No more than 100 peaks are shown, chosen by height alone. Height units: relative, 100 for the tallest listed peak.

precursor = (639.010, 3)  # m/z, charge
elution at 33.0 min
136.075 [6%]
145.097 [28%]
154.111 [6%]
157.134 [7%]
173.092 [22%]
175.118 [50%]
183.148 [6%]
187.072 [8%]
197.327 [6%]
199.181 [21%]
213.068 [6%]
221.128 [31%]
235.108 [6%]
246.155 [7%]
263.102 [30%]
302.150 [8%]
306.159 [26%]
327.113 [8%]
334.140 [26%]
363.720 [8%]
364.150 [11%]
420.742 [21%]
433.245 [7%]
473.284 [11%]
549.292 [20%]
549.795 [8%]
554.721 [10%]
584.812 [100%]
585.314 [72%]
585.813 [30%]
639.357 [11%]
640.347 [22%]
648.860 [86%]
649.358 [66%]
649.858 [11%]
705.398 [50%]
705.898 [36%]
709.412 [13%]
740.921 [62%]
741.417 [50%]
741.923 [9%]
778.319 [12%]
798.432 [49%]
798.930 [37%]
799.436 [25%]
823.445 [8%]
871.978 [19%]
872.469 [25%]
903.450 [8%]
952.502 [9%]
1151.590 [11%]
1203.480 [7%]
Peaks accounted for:
* 145.097 = a2
* 173.092 = b2
* 175.118 = y1
* 187.072 = int. DA
* 235.108 = int. FD-CO
* 246.155 = y2
* 263.102 = int. FD
* 302.150 = b3-H2O
* 334.140 = int. FDA
* 363.720 = y7^2
* 364.150 = int. TFD
* 420.742 = y8^2
* 473.284 = y5
* 549.292 = y10^2
* 549.795 = y10^2+i
* 584.812 = y11^2
* 585.314 = y11^2+i
* 585.813 = y11^2+2i
* 648.860 = y12^2
* 649.358 = y12^2+i
* 649.858 = y12^2+2i
* 705.398 = y13^2
* 705.898 = y13^2+i
* 709.412 = y7-NH3
* 740.921 = y14^2
* 741.417 = y14^2+i
* 741.923 = y14^2+2i
* 798.432 = y15^2
* 798.930 = y15^2+i
* 799.436 = y15^2+2i
* 823.445 = y8-NH3
* 871.978 = y16^2
* 952.502 = y9-NH3
* 1151.590 = y11-NH3
First choice: ATFDALKAQENPRGVAAR
Probability correct: 99%
Elemental formula: C82H135N27O26; Calculated mass: 1914.0072 Da; Cleavages seen: 12 of 17; Protein: Small ribosomal subunit protein uS5 (rpsE, A0A1I7NCP8)

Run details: Taxonomy: Hyphomicrobium sp. MC8b. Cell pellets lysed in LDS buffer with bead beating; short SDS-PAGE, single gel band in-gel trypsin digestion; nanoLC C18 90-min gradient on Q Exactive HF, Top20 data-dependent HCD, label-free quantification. Sample conditions: strain: MC8b; material: cells; medium: mineral minimal medium; time: exponential phase; genome: PRJEB40967. Protein cleavage by trypsin. The instrument used was Q Exactive HF.